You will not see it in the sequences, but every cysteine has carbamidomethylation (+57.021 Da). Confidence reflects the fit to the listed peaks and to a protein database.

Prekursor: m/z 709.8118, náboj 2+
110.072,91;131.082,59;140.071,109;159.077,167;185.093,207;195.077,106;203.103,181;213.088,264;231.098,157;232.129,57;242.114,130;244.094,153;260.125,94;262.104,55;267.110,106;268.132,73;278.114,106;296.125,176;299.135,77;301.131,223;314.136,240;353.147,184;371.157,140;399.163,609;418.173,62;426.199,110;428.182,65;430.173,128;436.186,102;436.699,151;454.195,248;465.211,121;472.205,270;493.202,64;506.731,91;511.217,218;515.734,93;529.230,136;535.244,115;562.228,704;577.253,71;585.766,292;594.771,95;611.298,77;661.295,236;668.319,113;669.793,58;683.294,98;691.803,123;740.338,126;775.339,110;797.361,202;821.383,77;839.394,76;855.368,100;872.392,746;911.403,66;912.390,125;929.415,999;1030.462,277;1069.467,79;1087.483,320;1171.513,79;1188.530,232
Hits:
#1 ETTGTGPNVYHEN, 0.99
Error: -1.4 ppm
Matched intensity: 76%
Bond coverage: 10 of 12
Source protein: Vacuolar protein sorting-associated protein 26B (VPS26B, Q4G0F5)
Location: 213-225
Precursor neutral mass: 1417.609 Da
Stretches of unproven order: E1-T2, E12-N13
Peak assignments:
y8	929.415
y7	872.392
y4	562.228
y3	399.163
y10	1087.483
y11-H2O 2+	585.766
y9	1030.462
b5-H2O	472.205
b2-H2O	213.088
b3-H2O	314.136
y5	661.295
y11	1188.530
YH internal	301.131
a2	203.103
TG internal	159.077
b2	231.098
y2-H2O	244.094
y7 2+	436.699
b4-H2O	371.157
b6-H2O	529.230
TTG-H2O internal	242.114
YHE internal	430.173
PNVYHE internal	740.338
y8-NH3	912.390
y8 2+	465.211
y10-H2O 2+	535.244
y6	775.339
HE internal	267.110
y7-NH3	855.368
y11 2+	594.771
TTG internal	260.125
y9 2+	515.734
immonium H	110.072
y9-H2O 2+	506.731
y11-NH3	1171.513
y10-H2O	1069.467
PNVYH internal	611.298
b9-H2O	839.394
y8-H2O	911.403
y7-NH3 2+	428.182
TG-CO internal	131.082
y2	262.104

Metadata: Sample from Homo sapiens. Fragmentation used: HCD.